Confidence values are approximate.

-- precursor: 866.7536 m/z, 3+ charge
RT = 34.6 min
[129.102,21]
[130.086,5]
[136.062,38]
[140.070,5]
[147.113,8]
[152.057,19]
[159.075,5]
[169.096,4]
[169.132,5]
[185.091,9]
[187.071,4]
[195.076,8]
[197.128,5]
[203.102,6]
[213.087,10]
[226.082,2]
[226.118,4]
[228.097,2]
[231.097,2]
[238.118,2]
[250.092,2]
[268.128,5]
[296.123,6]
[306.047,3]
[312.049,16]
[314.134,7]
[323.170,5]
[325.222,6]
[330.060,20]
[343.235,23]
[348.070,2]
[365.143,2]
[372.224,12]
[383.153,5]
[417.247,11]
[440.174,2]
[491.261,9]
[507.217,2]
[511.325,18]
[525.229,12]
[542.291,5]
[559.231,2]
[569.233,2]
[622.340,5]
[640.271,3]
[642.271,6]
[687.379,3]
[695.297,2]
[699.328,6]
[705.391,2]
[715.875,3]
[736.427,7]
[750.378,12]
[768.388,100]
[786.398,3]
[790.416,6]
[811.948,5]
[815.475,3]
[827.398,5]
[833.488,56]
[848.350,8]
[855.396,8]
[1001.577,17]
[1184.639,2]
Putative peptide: ETTSGTTAEPVKNNS[+79.9663]PAPPQPAPVK (90%)
Molecular formula: C108H177N30O42P | Monoisotopic mass: 2597.2374 Da
What each peak is: 129.102 is y1-H2O, 130.086 is y1-NH3, 147.113 is y1, 203.102 is a2, 213.087 is b2-H2O, 231.097 is b2, 314.134 is b3-H2O, 323.170 is internal PPQ, 325.222 is y3-H2O, 343.235 is y3, 417.247 is y8 2+, 491.261 is internal PAPPQ, 511.325 is y5, 559.231 is b6-H2O, 736.427 is y7, 811.948 is y16-H3PO4 2+, 833.488 is y8, 1001.577 is y10, 1184.639 is y12-H3PO4

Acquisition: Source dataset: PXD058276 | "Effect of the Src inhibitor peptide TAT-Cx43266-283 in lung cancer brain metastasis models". The sample material stems from Mus musculus. Enzyme: trypsin. Instrument = Q Exactive.